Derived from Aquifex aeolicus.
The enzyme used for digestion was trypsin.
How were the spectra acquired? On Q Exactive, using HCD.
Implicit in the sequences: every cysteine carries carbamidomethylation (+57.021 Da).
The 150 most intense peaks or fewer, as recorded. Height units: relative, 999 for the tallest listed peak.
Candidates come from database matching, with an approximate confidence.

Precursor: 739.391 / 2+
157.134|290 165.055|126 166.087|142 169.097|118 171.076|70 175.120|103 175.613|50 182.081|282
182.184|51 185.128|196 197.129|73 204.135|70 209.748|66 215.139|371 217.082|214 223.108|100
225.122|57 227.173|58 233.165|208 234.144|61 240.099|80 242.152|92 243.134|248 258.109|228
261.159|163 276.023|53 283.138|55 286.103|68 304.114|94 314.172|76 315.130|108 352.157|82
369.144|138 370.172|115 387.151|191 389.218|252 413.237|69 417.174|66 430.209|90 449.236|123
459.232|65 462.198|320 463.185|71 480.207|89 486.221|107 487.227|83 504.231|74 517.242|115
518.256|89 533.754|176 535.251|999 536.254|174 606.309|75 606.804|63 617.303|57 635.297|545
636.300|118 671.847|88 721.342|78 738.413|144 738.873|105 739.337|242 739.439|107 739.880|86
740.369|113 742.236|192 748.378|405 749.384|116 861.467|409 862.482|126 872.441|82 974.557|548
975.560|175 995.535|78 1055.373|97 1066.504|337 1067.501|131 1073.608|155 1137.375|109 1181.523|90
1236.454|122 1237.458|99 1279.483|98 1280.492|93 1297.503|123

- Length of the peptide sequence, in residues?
  Residue count: 15.

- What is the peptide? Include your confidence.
  TDSTVLILGESGTGK, confident

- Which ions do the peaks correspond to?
  * 204.135 = y_2
* 449.236 = y_5
* 635.297 = y_7
* 748.378 = y_8
* 861.467 = y_9
* 974.557 = y_10
* 1073.608 = y_11
* 217.082 = b_2
* 304.114 = b_3
* 504.231 = b_5
* 286.103 = b_3-18
* 387.151 = b_4-18
* 486.221 = b_5-18
* 413.237 = internal ILGE
* 636.300 = y_7 isotope
* 749.384 = y_8 isotope
* 975.560 = y_10 isotope